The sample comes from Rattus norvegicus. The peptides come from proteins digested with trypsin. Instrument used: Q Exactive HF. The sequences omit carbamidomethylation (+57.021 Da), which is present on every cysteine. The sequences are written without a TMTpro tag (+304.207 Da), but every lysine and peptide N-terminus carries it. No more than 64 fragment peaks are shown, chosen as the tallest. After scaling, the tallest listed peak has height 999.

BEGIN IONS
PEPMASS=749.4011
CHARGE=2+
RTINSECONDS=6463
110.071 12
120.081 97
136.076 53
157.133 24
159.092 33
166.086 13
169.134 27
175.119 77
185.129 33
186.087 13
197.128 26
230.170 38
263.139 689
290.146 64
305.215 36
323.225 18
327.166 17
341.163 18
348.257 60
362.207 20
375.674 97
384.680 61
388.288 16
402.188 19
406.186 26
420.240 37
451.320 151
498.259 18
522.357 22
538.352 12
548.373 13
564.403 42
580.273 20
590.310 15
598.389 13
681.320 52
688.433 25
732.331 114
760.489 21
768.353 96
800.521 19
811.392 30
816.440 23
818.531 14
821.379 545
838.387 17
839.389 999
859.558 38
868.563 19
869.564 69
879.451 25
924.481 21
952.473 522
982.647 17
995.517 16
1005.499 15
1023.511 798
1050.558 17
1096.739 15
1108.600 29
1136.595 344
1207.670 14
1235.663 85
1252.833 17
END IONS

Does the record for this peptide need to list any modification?
No, none.

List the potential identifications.
1. DCTSALALVPF [0.99]

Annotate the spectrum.
| m/z | ion |
|---|---|
| 120.08 | F immonium |
| 157.13 | AL-CO internal |
| 166.09 | y1 |
| 169.13 | VP-CO internal |
| 185.13 | AL internal |
| 197.13 | VP internal |
| 263.14 | y2 |
| 305.22 | cleaved tag |
| 362.21 | y3 |
| 420.24 | b1 |
| 580.27 | b2 |
| 681.32 | b3 |
| 768.35 | b4 |
| 811.39 | a5 |
| 821.38 | b5-H2O |
| 839.39 | b5 |
| 924.48 | a6 |
| 952.47 | b6 |
| 995.52 | a7 |
| 1005.50 | b7-H2O |
| 1023.51 | b7 |
| 1108.60 | a8 |
| 1136.60 | b8 |
| 1207.67 | a9 |
| 1235.66 | b9 |

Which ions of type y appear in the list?
y1, y2 and y3.

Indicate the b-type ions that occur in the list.
b1, b2, b3, b4, b5, b6, b7, b8 and b9.

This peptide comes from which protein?
Mitochondrial import receptor subunit TOM34 (Tomm34, Q3KRD5), residues 73 to 83.